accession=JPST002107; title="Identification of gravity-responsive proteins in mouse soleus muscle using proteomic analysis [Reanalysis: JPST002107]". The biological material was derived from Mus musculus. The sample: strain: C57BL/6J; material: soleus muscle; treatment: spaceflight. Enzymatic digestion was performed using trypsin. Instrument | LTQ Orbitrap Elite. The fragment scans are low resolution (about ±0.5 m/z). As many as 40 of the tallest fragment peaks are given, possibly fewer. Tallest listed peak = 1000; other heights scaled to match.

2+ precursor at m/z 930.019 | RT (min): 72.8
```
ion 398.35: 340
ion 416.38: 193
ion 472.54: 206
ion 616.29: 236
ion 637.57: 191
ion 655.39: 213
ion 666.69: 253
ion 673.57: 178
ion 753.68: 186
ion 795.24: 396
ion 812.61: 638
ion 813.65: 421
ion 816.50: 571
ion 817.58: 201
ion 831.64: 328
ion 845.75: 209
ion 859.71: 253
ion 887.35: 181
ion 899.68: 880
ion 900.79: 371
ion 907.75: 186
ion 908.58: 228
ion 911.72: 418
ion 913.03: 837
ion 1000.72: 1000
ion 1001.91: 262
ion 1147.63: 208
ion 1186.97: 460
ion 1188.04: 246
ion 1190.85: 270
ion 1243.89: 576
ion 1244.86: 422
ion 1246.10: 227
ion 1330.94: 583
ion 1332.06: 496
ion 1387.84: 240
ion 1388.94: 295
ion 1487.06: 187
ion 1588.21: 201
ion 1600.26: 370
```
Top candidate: [+57.0215]-LTGSLSGWTSPKDVILK - 0.70; alternatively another sequence or form - 0.30
Precursor neutral mass: 1858.023 Da
Matched peaks:
* 398.35 = b4-H2O
* 416.38 = b4
* 472.54 = y4
* 616.29 = b6
* 655.39 = b7-H2O
* 673.57 = b7
* 812.61 = y7
* 813.65 = y7 13C
* 859.71 = b8
* 899.68 = y8
* 900.79 = y8 13C
* 1000.72 = y9
* 1001.91 = y9 13C
* 1186.97 = y10
* 1188.04 = y10 13C
* 1243.89 = y11
* 1244.86 = y11 13C
* 1330.94 = y12
* 1332.06 = y12 13C
* 1387.84 = b13
* 1487.06 = b14
* 1588.21 = y15